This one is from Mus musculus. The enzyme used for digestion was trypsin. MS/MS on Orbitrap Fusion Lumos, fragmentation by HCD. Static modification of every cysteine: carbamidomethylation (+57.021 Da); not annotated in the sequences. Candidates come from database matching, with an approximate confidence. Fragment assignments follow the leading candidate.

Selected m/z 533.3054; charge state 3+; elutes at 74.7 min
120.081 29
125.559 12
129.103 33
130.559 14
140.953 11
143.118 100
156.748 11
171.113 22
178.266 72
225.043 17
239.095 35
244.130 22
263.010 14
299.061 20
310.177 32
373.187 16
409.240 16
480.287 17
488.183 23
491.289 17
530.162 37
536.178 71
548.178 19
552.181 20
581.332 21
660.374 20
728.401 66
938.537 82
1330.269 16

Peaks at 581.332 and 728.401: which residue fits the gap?
A difference of 147.069 is observed; it matches phenylalanine (F), residue mass 147.068.

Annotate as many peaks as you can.
143.12 a2
938.54 y8
728.40 y6
129.10 y1-H2O
310.18 y2
120.08 imm(F)
244.13 int(DK)
171.11 b2
581.33 y5
660.37 b6
480.29 y4
409.24 y3

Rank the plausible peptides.
GLVDKFPLFTAVYK
Probability correct: 0.99